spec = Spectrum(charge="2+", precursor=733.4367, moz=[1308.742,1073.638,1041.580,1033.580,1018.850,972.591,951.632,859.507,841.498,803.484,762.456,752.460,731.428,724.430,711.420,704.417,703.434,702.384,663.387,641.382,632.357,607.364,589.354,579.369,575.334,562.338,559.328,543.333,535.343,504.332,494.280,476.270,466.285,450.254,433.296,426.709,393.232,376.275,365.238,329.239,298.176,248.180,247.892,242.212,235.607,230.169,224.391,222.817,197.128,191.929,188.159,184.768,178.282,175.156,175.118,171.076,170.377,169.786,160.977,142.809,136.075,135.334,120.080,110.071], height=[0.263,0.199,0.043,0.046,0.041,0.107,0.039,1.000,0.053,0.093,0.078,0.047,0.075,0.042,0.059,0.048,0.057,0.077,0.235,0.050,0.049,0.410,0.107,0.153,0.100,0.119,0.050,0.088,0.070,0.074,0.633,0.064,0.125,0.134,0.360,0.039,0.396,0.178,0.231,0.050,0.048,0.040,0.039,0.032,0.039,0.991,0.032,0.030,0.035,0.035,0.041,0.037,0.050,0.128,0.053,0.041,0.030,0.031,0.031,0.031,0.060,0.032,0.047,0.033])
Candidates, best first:
#1 (tmt)-YTLPVTEGK(tmt) (99%)
PTMs: a TMT 6/10/11-plex tag on the N-terminus and a TMT 6/10/11-plex tag on K9
Monoisotopic mass: 1464.8594 Da
Mass error: -0.4 ppm
Explained intensity: 72%
Backbone bonds with an ion: 8 of 8
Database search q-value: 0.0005
Protein: Myoferlin (Myof, Q69ZN7)
Position in protein: 691-699
Species: Mus musculus
Residues whose order the peaks leave open: none
Interpreted peaks:
| m/z | ion |
|---|---|
| 136.08 | imm. Y |
| 197.13 | internal PV |
| 230.17 | tag ion |
| 298.18 | internal PVT |
| 365.24 | a1 |
| 376.28 | y1 |
| 393.23 | b1 |
| 433.30 | y2 |
| 466.29 | a2 |
| 476.27 | b2-H2O |
| 494.28 | b2 |
| 562.34 | y3 |
| 579.37 | a3 |
| 589.35 | b3-H2O |
| 607.36 | b3 |
| 663.39 | y4 |
| 704.42 | b4 |
| 724.43 | p-H2O²⁺ |
| 762.46 | y5 |
| 803.48 | b5 |
| 841.50 | y6-H2O |
| 859.51 | y6 |
| 972.59 | y7 |
| 1033.58 | b7 |
| 1073.64 | y8 |

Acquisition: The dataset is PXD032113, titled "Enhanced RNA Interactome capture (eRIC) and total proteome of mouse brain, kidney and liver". The analysed material came from Mus musculus. The digest was prepared with trypsin. Measurements were performed with Orbitrap Fusion Lumos as the instrument.